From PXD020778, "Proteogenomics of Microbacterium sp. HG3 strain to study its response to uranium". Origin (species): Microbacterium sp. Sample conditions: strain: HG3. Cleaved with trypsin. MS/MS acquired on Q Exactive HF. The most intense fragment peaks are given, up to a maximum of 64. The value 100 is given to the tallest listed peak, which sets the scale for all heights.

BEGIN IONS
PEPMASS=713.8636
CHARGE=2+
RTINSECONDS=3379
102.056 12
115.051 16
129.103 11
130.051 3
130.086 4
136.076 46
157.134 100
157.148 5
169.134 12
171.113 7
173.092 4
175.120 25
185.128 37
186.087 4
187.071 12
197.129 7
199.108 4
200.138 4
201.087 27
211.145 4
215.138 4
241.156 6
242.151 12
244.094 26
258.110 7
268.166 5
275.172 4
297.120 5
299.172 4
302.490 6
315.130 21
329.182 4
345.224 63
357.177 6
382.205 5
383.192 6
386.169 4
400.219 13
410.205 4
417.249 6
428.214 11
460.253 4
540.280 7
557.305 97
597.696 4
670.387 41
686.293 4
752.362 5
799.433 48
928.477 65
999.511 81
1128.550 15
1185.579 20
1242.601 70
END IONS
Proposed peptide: ALGGEAEELPDGLR [medium, 75%]; AIGGEAEELPDGLR [very low, 25%]
The sequence fits with Ile and with Leu.
Identified fragments for the first candidate: {"a2": 157.134, "y5": 557.305, "y9": 999.511, "y12": 1242.601, "y8": 928.477, "y3": 345.224, "y7": 799.433, "y6": 670.387, "b2": 185.128, "int EA": 201.087, "int GGE": 244.094, "y1": 175.120, "int GGEA": 315.130, "y11": 1185.579, "int GG": 115.051, "y10": 1128.550, "y7^2": 400.219, "int GE": 187.071, "E immonium": 102.056, "b3": 242.151, "b5": 428.214, "int GEA": 258.110, "y5-NH3": 540.280, "int LG": 171.113, "int LPDG": 383.192, "int LGGE": 357.177, "b5-H2O": 410.205, "int LP": 211.145, "y4": 460.253, "b4": 299.172, "int EA-CO": 173.092}